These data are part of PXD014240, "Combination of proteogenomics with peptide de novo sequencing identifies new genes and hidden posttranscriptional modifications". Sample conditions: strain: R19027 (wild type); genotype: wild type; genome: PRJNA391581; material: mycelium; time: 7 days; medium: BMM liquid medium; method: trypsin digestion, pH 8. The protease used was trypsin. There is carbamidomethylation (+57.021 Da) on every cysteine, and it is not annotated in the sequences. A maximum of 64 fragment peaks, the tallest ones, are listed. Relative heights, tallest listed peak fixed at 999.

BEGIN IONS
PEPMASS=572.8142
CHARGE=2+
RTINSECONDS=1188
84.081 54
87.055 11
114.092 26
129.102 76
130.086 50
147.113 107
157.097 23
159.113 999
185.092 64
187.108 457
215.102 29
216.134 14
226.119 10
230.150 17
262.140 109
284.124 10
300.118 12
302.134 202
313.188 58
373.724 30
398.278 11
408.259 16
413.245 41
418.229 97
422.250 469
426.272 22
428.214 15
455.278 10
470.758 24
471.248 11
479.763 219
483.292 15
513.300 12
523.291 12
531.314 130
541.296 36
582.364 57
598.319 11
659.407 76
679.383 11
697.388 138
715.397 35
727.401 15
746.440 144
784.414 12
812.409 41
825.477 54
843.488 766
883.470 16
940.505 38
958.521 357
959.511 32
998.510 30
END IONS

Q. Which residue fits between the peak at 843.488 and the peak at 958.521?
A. The difference is 115.033, which corresponds to aspartate (D), residue mass 115.027.

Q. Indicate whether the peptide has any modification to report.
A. No reportable modification.

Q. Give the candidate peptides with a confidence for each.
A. {"SVDPSKLGVDK": "99%"}

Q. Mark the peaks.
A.
immonium K-NH3	84.081
y1-H2O	129.102
y1-NH3	130.086
y1	147.113
internal GV	157.097
a2	159.113
internal PS	185.092
b2	187.108
internal VD	215.102
internal SK	216.134
y2	262.140
b3-H2O	284.124
internal DPS	300.118
b3	302.134
internal PSK	313.188
y7^2	373.724
internal KLGV	398.278
y8-H2O^2	413.245
y4	418.229
y8^2	422.250
internal PSKL	426.272
internal DPSK	428.214
y9-H2O^2	470.758
y9-NH3^2	471.248
y9^2	479.763
internal PSKLG	483.292
y5-H2O	513.300
y5	531.314
internal PSKLGV	582.364
y6	659.407
b7	727.401
y7	746.440
b8	784.414
y8-H2O	825.477
y8	843.488
y9-H2O	940.505
y9	958.521
b10	998.510

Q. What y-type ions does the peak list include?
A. y1, y2, y4, y5, y6, y7, y8 and y9.

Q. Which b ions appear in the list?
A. b2, b3, b7, b8 and b10.

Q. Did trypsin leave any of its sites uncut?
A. Uncut after K6; total 1.

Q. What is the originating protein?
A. Carboxypeptidase (SMACR_01911, A0A8S8ZX07), residues 138 to 148.